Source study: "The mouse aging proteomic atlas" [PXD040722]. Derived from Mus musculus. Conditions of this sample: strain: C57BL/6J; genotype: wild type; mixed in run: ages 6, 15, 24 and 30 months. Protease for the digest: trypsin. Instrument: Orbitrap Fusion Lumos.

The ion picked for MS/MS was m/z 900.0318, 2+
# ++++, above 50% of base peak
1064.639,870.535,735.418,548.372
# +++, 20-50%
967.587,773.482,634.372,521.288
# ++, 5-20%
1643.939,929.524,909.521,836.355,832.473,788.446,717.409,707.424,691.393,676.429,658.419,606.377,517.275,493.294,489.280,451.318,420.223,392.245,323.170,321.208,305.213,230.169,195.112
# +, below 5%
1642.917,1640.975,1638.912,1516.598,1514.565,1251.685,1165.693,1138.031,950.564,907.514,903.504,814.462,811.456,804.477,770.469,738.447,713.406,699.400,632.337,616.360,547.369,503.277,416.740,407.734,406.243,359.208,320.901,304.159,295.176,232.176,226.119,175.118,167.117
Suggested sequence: [TMTpro]-SEITPPPPQPK[TMTpro]
Estimated confidence: 99%
PTMs: a TMTpro tag on the N-terminus and a TMTpro tag on K11
Formula: C70[13C]14H137N15[15N]4O23
Theoretical neutral mass: 1798.0486 Da
Mass error: +0.3 ppm
Matched intensity: 85%
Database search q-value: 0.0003
Taxon: Mus musculus
Annotation: [(548.372, "y2"), (870.535, "y5"), (1064.639, "y7"), (735.418, "b4"), (967.587, "y6"), (521.288, "b2"), (634.372, "b3"), (773.482, "y4"), (517.275, "internal PPPPQ"), (717.409, "b4-H2O"), (606.377, "a3"), (392.245, "b1"), (305.213, "tag ion"), (420.223, "internal PPPQ"), (451.318, "y1"), (832.473, "b5"), (323.170, "internal PPQ"), (707.424, "a4"), (195.112, "internal PP"), (493.294, "a2"), (658.419, "y3-H2O"), (676.429, "y3"), (929.524, "b6"), (814.462, "b5-H2O"), (1251.685, "b9"), (503.277, "b2-H2O"), (1165.693, "y8"), (226.119, "internal PQ"), (167.117, "internal PP-CO"), (950.564, "y6-NH3"), (804.477, "a5"), (616.360, "b3-H2O")]